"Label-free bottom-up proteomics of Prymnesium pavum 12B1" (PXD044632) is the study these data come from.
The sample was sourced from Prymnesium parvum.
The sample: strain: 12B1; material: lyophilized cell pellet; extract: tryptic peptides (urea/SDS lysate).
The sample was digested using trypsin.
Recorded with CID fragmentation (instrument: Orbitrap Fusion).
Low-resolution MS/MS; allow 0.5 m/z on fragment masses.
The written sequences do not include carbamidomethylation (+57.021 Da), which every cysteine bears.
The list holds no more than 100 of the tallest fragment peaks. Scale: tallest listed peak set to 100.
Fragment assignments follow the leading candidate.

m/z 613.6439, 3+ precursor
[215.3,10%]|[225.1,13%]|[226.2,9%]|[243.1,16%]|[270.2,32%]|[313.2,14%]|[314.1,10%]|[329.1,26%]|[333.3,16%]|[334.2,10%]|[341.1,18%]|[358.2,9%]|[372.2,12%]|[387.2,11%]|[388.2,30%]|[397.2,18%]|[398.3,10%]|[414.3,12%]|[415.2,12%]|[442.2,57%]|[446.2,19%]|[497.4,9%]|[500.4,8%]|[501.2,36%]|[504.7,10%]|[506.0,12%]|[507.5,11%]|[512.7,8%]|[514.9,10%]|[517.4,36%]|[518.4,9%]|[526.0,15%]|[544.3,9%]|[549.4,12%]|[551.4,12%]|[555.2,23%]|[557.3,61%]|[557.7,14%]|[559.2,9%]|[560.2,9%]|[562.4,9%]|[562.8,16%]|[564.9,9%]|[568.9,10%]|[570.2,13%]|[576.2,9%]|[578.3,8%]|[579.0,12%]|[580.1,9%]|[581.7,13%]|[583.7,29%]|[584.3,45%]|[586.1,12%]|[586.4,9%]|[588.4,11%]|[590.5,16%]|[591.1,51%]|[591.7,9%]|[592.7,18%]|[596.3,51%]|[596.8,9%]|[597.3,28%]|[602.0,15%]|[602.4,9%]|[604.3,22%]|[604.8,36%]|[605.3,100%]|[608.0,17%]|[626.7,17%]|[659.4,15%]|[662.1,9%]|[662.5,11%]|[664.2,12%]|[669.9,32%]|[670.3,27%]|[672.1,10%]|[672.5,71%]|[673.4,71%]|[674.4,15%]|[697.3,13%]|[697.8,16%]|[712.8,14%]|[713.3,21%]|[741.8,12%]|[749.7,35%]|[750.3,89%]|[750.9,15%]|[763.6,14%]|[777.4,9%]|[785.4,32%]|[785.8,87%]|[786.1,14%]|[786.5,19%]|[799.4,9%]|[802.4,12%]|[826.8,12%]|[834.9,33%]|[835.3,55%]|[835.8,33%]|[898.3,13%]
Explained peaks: 333.3 [y3] | 446.2 [y4] | 517.4 [y5] | 562.4 [y11 2+] | 591.1 [y12 2+] | 669.9 [y14 2+] | 750.3 [y15 2+] | 785.8 [y16 2+] | 835.3 [y17 2+] | 557.3 [y17 3+] | 270.2 [b3] | 341.1 [b4] | 501.2 [b5] | 588.4 [b6] | 659.4 [b7] | 583.7 [b12 2+] | 518.4 [y5 iso1]
Putative peptide: GIVACSAGNHAQGVALSAR (prob. 0.99)
Theoretical neutral mass: 1837.9217 Da
Precursor mass error: -6.4 ppm
Bond coverage: 11 of 18
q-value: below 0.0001
Protein's organism: Prymnesium parvum
Observed mass: 1837.910 Da